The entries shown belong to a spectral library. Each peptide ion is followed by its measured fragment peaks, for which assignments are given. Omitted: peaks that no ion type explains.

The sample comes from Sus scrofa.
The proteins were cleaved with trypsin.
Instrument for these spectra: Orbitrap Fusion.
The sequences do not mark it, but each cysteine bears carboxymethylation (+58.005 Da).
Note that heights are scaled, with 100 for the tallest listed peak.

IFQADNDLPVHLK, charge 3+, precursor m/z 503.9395
129.103 / 5 = y1-18
130.087 / 4 = y1-17
147.113 / 6 = y1
169.134 / 3 = int PV-28
172.109 / 4 = int QA-28
197.130 / 2 = int PV
200.104 / 3 = int QA
223.157 / 5 = int HL-28
230.078 / 6 = int DN
233.166 / 37 = a2
237.136 / 4 = int VH
251.152 / 15 = int HL
260.199 / 8 = y2
261.161 / 10 = b2
276.136 / 14 = int FQ
297.194 / 16 = y5^2
315.132 / 4 = int QAD
334.190 / 21 = int PVH
345.106 / 5 = int DND
347.173 / 3 = int FQA
350.222 / 2 = int VHL
389.222 / 12 = b3
397.259 / 31 = y3
416.145 / 7 = int ADND
443.232 / 2 = b4-17
447.275 / 16 = int LPVH
460.259 / 5 = b4
462.204 / 3 = int FQAD
496.328 / 9 = y4
575.286 / 3 = b5
593.382 / 100 = y5
616.331 / 10 = y11-18^2
616.829 / 11 = y11-18^2 M+1
672.308 / 2 = b6-17
689.331 / 3 = b6
706.467 / 16 = y6
787.334 / 4 = b7-17
804.359 / 12 = b7
821.494 / 8 = y7
935.536 / 6 = y8
1050.565 / 9 = y9
1104.578 / 2 = y10-17
1121.601 / 15 = y10
Confidence in the match: confident, 99%

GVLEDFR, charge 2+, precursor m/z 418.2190
102.055 / 3 = immonium E
112.087 / 2 = immonium R-17
120.081 / 22 = immonium F
129.102 / 53 = a2
157.098 / 6 = b2
158.093 / 9 = y1-17
175.119 / 30 = y1
215.139 / 7 = int LE-28
242.187 / 9 = a3
243.135 / 3 = int LE
252.172 / 20 = b3-18
270.182 / 10 = b3
305.163 / 6 = y2-17
322.189 / 100 = y2
409.219 / 4 = prec-18^2
420.188 / 2 = y3-17
437.218 / 15 = y3
496.245 / 4 = b5-18
514.254 / 2 = b5
548.251 / 5 = y4-18
549.242 / 3 = y4-17
566.262 / 35 = y4
679.348 / 19 = y5
Confidence in the match: confident, 99%

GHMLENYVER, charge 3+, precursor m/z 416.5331
136.076 / 100 = immonium Y
158.093 / 9 = y1-17
175.119 / 46 = y1
195.088 / 23 = b2
286.151 / 7 = y2-18
287.136 / 6 = y2-17
304.163 / 41 = y2
308.121 / 3 = b3-18
308.162 / 5 = y7^3
326.129 / 32 = b3
403.233 / 33 = y3
439.217 / 10 = b4
566.296 / 13 = y4
568.258 / 8 = b5
682.304 / 7 = b6
Confidence in the match: confident, 99%

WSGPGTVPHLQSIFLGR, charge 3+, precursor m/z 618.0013
159.093 / 45 = immonium W
173.129 / 3 = int TV-28
175.120 / 6 = y1
201.125 / 4 = int TV
212.104 / 2 = int GPG
232.141 / 3 = y2
235.120 / 12 = int PH
238.120 / 8 = int PGT-18
246.125 / 5 = a2
251.153 / 2 = int HL
256.131 / 5 = int PGT
274.120 / 6 = b2
313.130 / 4 = b3-18
345.227 / 4 = y3
355.202 / 2 = int PGTV
492.296 / 9 = y4
507.960 / 8 = y14^3
535.813 / 13 = y9^2
575.330 / 4 = y10-18^2
584.340 / 49 = y10^2
605.378 / 4 = y5
633.875 / 5 = y11^2
634.375 / 5 = y11^2 M+1
684.401 / 3 = y12^2
692.414 / 13 = y6
703.909 / 2 = y13-18^2
712.909 / 8 = y13^2
713.411 / 9 = y13^2 M+1
752.425 / 3 = y14-18^2
752.933 / 3 = y14-18^2 M+1
761.436 / 18 = y14^2
780.937 / 4 = y15-18^2
789.945 / 18 = y15^2
790.449 / 21 = y15^2 M+1
803.447 / 3 = y7-17
820.472 / 24 = y7
824.455 / 4 = y16-18^2
833.464 / 14 = y16^2
833.965 / 16 = y16^2 M+1
933.557 / 29 = y8
1070.617 / 10 = y9
1167.669 / 100 = y10
Confidence in the match: confident, 99%

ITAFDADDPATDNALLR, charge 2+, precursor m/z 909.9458
173.092 / 3 = int TA
175.119 / 7 = y1
187.144 / 4 = a2
197.129 / 10 = b2-18
215.140 / 8 = b2
263.104 / 4 = int FD
268.167 / 20 = b3-18
288.205 / 5 = y2
334.142 / 10 = int AFD
417.127 / 3 = int DADD
435.187 / 4 = int TAFD
449.167 / 3 = int FDAD
543.289 / 3 = y10^2
548.273 / 4 = b5
586.371 / 11 = y5
619.307 / 3 = b6
701.401 / 10 = y6
802.445 / 9 = y7
849.365 / 4 = b8
873.476 / 5 = y8
953.511 / 6 = y9-17
970.537 / 100 = y9
1085.562 / 23 = y10
1200.591 / 29 = y11
1271.628 / 26 = y12
1386.656 / 27 = y13
1533.737 / 7 = y14
1604.760 / 5 = y15
Confidence in the match: confident, 99%

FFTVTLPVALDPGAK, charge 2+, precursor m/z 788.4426
147.113 / 6 = y1
155.082 / 4 = int PG
169.134 / 4 = int PV-28
183.150 / 4 = int LP-28
187.144 / 4 = int TL-28
197.130 / 7 = int PV
201.124 / 9 = y2-17
211.144 / 3 = int LP
215.140 / 3 = int TL
226.120 / 4 = int PGA
229.121 / 5 = int LD
249.125 / 6 = int FT
267.150 / 26 = a2
284.161 / 9 = int TVT-18
295.145 / 16 = b2
302.173 / 4 = int TVT
372.226 / 100 = y4
378.183 / 28 = b3-18
396.195 / 17 = b3
487.257 / 10 = y5
496.278 / 20 = int PVALD
578.293 / 5 = b5-18
600.339 / 5 = y6
671.378 / 8 = y7
691.381 / 4 = b6-18
867.497 / 96 = y9
980.581 / 16 = y10
1071.619 / 8 = b10-18
1081.626 / 25 = y11
1180.693 / 6 = y12
1281.741 / 10 = y13
Confidence in the match: confident, 99%